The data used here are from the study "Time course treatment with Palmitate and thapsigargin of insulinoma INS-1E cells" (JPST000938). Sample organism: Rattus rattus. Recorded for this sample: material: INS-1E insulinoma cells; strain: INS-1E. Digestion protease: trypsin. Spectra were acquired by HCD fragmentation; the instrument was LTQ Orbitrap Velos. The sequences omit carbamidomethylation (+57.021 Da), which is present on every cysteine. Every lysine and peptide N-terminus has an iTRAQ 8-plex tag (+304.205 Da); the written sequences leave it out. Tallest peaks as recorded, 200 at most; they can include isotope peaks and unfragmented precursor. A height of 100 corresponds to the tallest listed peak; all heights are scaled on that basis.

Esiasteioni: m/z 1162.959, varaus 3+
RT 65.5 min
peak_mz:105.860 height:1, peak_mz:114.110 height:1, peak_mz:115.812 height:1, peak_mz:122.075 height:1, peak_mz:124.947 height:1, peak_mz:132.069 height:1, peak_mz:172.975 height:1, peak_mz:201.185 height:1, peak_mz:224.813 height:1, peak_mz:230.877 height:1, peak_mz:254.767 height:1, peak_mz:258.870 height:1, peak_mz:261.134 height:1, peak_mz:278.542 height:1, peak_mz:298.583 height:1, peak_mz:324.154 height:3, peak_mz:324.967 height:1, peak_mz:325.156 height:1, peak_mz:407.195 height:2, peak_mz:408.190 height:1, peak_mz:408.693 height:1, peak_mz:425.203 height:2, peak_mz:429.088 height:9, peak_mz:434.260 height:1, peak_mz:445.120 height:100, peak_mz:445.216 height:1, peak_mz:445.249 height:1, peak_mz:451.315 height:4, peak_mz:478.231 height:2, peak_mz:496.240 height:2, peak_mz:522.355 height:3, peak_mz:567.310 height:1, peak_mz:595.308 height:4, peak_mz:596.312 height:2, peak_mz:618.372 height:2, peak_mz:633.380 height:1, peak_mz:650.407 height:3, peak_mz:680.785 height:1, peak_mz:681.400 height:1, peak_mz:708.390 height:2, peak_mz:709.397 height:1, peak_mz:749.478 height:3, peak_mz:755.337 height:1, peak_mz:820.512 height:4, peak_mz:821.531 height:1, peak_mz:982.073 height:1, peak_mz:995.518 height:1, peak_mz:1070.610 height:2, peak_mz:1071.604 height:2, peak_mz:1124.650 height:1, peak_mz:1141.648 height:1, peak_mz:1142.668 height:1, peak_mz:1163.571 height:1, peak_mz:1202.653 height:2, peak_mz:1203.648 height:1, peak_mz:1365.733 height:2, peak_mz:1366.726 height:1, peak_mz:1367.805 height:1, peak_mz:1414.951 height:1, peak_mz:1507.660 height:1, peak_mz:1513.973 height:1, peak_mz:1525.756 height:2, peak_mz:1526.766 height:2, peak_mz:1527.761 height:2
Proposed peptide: EAILNDEIYCPPETAVLLASYAVQAK - 90%
PTMs: only the fixed ones | Share of listed intensity explained: 20% | Backbone bonds with an ion: 13 of 25 | Observed mass: 3485.855 Da | Order taken from the database: A2-I3, L4-I8, P11-V16, S20-Y21
Labelled peaks:
m/z 114.110: tag reporter
m/z 434.260: b1
m/z 451.315: y1
m/z 522.355: y2
m/z 618.372: b3
m/z 633.380: y3-NH3
m/z 650.407: y3
m/z 749.478: y4
m/z 820.512: y5
m/z 1070.610: y7
m/z 1071.604: y7 isotope
m/z 1141.648: y8
m/z 1142.668: y8 isotope
m/z 1202.653: b8
m/z 1203.648: b8 isotope
m/z 1365.733: b9
m/z 1366.726: b9 isotope
m/z 1367.805: y10
m/z 1525.756: b10
m/z 1526.766: b10 isotope
m/z 1527.761: b10 2nd isotope